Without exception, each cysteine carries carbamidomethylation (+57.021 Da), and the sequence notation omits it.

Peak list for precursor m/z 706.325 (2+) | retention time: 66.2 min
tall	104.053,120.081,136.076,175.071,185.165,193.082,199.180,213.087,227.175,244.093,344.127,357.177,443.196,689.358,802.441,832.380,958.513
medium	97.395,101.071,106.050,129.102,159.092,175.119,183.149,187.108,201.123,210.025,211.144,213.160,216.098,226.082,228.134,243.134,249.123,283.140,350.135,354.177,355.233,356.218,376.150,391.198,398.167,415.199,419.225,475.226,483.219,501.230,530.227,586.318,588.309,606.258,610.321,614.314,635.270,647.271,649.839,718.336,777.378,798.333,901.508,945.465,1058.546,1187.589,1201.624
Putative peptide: NELSGIYPDMVSS, 99%
Modifications: none; Formula: C60H94N14O23S; Calculated mass: 1410.6337 Da; Intensity explained: 38%; Bond coverage: 7 of 12; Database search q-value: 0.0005; Observed mass: 1410.635 Da; Cleavage: one end was not made by the enzyme; Residues the ladder does not order: N1-E2, S4-G5, P8-V11
Interpreted peaks: y1 (106.050), y2 (193.082), y6 (635.270), y7 (798.333), b2 (244.093), b3 (357.177), b5 (501.230), b6 (614.314), b7 (777.378), y2-H2O (175.071), b2-H2O (226.082), b5-H2O (483.219), a2 (216.098), a6 (586.318), PDM internal (344.127), YPD internal (376.150), PDMV internal (443.196), PDMVS internal (530.227), imm. M (104.053), imm. Y (136.076)

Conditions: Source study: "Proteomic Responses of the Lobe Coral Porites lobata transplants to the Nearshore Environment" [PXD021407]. The sample under study is from Porites lobata. Conditions of this sample: material: coral fragment; extract: host S9 post-mitochondrial protein fraction, tryptic digest. Proteolysis: trypsin. Fragment spectra were generated by HCD and measured on Q Exactive.